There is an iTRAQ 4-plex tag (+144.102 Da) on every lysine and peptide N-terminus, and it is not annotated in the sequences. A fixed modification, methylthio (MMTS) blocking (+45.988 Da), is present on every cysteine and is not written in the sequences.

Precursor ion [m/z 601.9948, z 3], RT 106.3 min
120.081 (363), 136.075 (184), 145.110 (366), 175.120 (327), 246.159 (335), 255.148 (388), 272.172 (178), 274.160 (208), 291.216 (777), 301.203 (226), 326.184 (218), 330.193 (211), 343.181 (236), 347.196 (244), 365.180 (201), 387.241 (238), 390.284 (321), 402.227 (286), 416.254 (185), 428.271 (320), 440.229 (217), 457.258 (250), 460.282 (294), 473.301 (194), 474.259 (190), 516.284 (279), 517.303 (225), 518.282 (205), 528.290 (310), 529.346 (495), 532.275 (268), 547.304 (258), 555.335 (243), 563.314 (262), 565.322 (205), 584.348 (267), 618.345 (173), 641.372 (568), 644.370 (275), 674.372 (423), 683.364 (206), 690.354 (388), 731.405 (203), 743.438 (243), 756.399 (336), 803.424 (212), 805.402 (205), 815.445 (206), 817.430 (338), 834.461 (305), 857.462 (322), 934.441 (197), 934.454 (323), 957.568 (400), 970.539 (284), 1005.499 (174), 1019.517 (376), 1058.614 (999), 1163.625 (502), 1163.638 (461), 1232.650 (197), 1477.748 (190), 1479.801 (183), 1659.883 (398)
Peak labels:
mz,ion
120.081,imm F
145.110,tag ion
175.120,y(1)
255.148,y(2)-NH3
272.172,y(2)
326.184,y(3)-NH3
440.229,y(4)-NH3
457.258,y(4)
516.284,b(8)-NH3++
528.290,y(5)
555.335,b(4)-NH3
641.372,y(6)
674.372,b(11)++
731.405,b(12)++
756.399,y(7)
815.445,b(14)++
817.430,b(6)-NH3
834.461,b(6)
857.462,y(8)
970.539,y(9)
1163.625,b(9)
1232.650,y(11)
Proposed peptide: SLARFDLTDIANAPR
Posterior probability: 99%
Calculated monoisotopic mass: 1802.9761 Da
Precursor error: -7.5 ppm
Matched intensity: 36%
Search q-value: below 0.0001
Source protein: Chaperone protein DnaK (dnaK, B5ENA3)
Residues: 453-467

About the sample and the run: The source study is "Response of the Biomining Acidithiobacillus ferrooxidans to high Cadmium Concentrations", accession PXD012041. Sample organism: Acidithiobacillus ferrooxidans ATCC 53993. Experimental condition: strain: ATCC 53993; material: cells; itraq mix: control (114), adapted to 100 mM CdSO4 (115), 60 min shock in 75 mM CdSO4 (116). Protease for the digest: trypsin. Instrument used: TripleTOF 5600.